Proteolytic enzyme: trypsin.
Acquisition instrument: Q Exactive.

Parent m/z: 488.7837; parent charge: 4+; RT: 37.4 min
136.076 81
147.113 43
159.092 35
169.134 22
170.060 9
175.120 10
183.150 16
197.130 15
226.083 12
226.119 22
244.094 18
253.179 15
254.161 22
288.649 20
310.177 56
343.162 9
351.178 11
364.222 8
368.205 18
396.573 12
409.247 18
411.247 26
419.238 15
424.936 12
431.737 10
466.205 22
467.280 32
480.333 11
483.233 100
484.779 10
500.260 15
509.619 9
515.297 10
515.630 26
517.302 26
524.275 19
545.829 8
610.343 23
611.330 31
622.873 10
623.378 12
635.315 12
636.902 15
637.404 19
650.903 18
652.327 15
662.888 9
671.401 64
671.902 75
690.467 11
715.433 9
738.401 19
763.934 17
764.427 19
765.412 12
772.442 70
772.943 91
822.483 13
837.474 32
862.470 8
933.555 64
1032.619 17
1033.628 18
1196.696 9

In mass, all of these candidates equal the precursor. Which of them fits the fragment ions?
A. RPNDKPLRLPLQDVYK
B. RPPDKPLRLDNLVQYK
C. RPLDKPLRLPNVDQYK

Best fit: A

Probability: 99%
Assigned peaks: Imm-Y = 136.076 | y1 = 147.113 | int QD = 244.094 | b2 = 254.161 | y2 = 310.177 | int QDV = 343.162 | b3-NH3 = 351.178 | b9 3+ = 364.222 | b3 = 368.205 | b10 3+ = 396.573 | y3 = 409.247 | y7 2+ = 431.737 | b4-NH3 = 466.205 | int PLRL = 480.333 | b4 = 483.233 | b13 3+ = 515.297 | y4 = 524.275 | b9 2+ = 545.829 | b5 = 611.330 | y10 2+ = 622.873 | y10 2+ 13C = 623.378 | b11 2+ = 650.903 | y5 = 652.327 | y11-NH3 2+ = 662.888 | y11 2+ = 671.401 | y11 2+ 13C = 671.902 | int PLRLPL = 690.467 | b13-NH3 2+ = 763.934 | y6 = 765.412 | b13 2+ = 772.442 | b13 2+ 13C = 772.943 | y7 = 862.470